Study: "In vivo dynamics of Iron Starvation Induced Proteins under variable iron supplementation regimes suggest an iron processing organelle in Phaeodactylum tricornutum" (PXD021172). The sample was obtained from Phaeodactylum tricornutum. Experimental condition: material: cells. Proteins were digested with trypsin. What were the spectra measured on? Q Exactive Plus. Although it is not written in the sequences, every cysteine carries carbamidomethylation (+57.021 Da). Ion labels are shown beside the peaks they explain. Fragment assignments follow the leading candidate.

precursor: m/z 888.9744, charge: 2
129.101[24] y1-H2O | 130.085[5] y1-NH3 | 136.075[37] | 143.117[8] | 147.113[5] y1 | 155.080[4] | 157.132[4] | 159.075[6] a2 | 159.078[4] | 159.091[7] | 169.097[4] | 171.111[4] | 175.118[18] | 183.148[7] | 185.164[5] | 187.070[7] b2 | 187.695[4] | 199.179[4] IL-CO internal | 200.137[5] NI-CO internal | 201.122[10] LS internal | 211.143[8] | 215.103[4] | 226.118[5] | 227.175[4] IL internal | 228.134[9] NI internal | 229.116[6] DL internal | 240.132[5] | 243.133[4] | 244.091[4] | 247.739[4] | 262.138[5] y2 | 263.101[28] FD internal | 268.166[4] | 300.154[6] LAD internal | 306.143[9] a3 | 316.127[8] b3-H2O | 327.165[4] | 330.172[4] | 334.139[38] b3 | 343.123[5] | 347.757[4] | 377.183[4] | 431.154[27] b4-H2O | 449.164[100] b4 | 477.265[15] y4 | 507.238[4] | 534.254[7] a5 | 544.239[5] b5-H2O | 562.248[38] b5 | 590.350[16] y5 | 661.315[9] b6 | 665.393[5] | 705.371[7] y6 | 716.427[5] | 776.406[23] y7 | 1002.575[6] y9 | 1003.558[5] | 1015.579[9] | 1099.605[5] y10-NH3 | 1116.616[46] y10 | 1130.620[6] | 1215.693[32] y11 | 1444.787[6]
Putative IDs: {"(+27.99)-GTFDLVNILADLSKDK": 0.85, "something unlisted": 0.15}
Mods: formylation on the N-terminus | Chemical formula: C79H129N19O27 | Error: +2.1 ppm | Intensity explained: 71% | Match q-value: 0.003 | Protein: Phosphoglycerate kinase (PGK1, Q9M7P7) | Protein's organism: Phaeodactylum tricornutum | Order not fixed by the main ion series: G1-T2, S13-K14